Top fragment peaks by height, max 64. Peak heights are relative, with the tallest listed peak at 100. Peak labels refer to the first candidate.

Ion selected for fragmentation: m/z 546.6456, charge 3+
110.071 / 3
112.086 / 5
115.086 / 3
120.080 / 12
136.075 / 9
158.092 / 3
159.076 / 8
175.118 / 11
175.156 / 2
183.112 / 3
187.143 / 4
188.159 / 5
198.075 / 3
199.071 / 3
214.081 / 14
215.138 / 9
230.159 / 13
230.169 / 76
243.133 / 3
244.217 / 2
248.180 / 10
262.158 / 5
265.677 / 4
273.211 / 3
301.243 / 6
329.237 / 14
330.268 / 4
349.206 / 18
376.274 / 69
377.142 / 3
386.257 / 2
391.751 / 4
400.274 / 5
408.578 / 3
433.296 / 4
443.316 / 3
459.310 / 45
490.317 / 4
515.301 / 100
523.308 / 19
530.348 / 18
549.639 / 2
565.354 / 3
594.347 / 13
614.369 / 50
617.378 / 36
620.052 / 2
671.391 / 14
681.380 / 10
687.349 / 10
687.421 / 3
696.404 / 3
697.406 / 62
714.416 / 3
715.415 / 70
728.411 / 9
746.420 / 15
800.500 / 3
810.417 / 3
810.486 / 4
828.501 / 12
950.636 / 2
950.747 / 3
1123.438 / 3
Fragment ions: 159.076 is SA internal | 187.143 is TL-CO internal | 215.138 is TL internal | 230.159 is y2-CH4SO^2 | 230.169 is whole tag | 243.133 is LE internal | 262.158 is y2^2 | 301.243 is a1 | 329.237 is b1 | 376.274 is y1 | 400.274 is b2 | 459.310 is y2-CH4SO | 515.301 is b3 | 523.308 is y2 | 530.348 is y3-CH4SO | 594.347 is y3 | 614.369 is b4 | 617.378 is y4-CH4SO | 681.380 is y4 | 687.421 is a5 | 697.406 is b5-H2O | 715.415 is b5 | 746.420 is y5-CH4SO | 800.500 is a6 | 810.417 is y5 | 810.486 is b6-H2O | 828.501 is b6
Best match: (tmt)-VADVTLESAM(ox)K(tmt)
Probability correct: 99%
Mods: a TMT 6/10/11-plex tag on the N-terminus, oxidation on M10 and a TMT 6/10/11-plex tag on K11 | Share of listed intensity explained: 78% | Bonds covered: 10 of 10 | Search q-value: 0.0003 | Measured neutral mass: 1636.915 Da

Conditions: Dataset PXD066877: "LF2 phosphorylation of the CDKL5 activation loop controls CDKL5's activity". Sample organism: Chlamydomonas reinhardtii. Recorded for this sample: method: TMT 6-plex, Q Exactive Plus. Proteins were cut into peptides with trypsin. Fragmentation used: HCD.